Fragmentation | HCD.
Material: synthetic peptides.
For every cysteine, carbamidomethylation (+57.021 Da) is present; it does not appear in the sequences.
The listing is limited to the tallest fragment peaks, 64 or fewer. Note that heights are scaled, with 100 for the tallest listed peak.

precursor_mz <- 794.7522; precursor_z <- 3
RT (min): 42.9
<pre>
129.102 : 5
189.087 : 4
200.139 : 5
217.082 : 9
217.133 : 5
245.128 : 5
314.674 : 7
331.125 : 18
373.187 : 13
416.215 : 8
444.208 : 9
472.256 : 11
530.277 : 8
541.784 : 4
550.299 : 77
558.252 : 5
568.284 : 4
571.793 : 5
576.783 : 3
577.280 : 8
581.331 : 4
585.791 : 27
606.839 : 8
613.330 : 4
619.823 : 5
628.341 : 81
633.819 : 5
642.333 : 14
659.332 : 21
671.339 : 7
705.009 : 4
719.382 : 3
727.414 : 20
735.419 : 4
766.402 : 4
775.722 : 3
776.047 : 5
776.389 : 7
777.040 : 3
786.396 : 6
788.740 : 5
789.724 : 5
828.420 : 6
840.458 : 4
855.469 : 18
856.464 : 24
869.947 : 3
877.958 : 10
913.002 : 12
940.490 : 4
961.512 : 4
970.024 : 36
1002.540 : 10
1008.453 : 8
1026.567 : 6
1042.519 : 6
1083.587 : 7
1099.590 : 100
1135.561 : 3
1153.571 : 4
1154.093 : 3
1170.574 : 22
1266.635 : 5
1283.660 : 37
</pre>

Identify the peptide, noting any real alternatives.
{"SENINLNEKQIPFQVPNIER": "99%"}

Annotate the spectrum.
y5	628.341
y5 2+	314.674
y6	727.414
y7	855.469
y8	1002.540
y9	1099.590
y9 2+	550.299
y10 2+	606.839
y14 2+	856.464
y15 2+	913.002
y16 2+	970.024
y17 2+	1026.567
y18 2+	1083.587
b2	217.082
b3	331.125
b4	444.208
b5	558.252
b6	671.339
b9	1042.519
b10	1170.574
b10 2+	585.791
b11	1283.660
b11 2+	642.333
b14 2+	828.420
b15 2+	877.958
y9-NH3 2+	541.784
y16-NH3 2+	961.512
b10-H2O 2+	576.783
b10-NH3 2+	577.280
b11-NH3	1266.635
b11-NH3 2+	633.819
a2	189.087
a4	416.215
internal PF-CO	217.133
internal PF	245.128
internal PFQ	373.187
internal PFQV	472.256

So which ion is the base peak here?
m/z 1099.590 is due to y9, that is, the last 9 residues (PFQVPNIER), charge 1+.

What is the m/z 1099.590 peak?
The ion y9 gives the peak at m/z 1099.590; it corresponds to the last 9 residues (PFQVPNIER), charge 1+.